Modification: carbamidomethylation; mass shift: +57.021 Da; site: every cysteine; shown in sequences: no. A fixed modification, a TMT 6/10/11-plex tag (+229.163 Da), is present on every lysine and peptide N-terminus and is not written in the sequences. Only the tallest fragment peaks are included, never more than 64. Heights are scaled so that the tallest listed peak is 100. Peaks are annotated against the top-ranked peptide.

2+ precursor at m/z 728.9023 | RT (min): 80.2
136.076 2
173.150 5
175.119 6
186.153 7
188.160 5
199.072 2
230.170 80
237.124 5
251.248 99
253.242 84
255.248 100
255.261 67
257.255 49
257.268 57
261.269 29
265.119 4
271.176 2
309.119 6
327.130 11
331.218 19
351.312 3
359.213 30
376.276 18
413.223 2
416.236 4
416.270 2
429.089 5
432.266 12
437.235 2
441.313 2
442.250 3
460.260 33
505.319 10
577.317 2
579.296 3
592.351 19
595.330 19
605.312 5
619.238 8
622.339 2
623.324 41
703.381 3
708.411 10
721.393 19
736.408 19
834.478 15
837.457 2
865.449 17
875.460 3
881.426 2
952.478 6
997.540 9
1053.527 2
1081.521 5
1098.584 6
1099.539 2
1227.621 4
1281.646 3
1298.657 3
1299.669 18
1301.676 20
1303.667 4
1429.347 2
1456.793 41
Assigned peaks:
136.08	immonium Y
230.17	cleaved tag
331.22	a1
359.21	b1
376.28	y1
432.27	a2
442.25	b2-H2O
460.26	b2
505.32	y2
592.35	y3
595.33	a3
605.31	b3-H2O
623.32	b3
703.38	y4-H2O
708.41	a4
721.39	y4
736.41	b4
834.48	y5
837.46	a5
865.45	b5
952.48	b6
997.54	y6
1053.53	a7
1081.52	b7
1098.58	y7
1456.79	precursor
Potential peptides:
- ETYIESEK	99%
Mods: only the fixed ones
Monoisotopic mass: 1455.7863 Da
Share of listed intensity explained: 41%
Bond coverage: 7 of 7
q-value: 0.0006
Measured neutral mass: 1455.790 Da

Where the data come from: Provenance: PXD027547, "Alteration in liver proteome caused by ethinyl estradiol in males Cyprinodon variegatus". Species: Cyprinodon variegatus. Recorded for this sample: run type: fraction series; material: liver; sex: male; TMT mix: 5 ethinyl estradiol 100 ng/L pools and 5 solvent control (DMSO) pools; time: 7 days exposure. Proteins were proteolysed with trypsin. The mass spectrometer used for acquisition was LTQ Orbitrap Elite.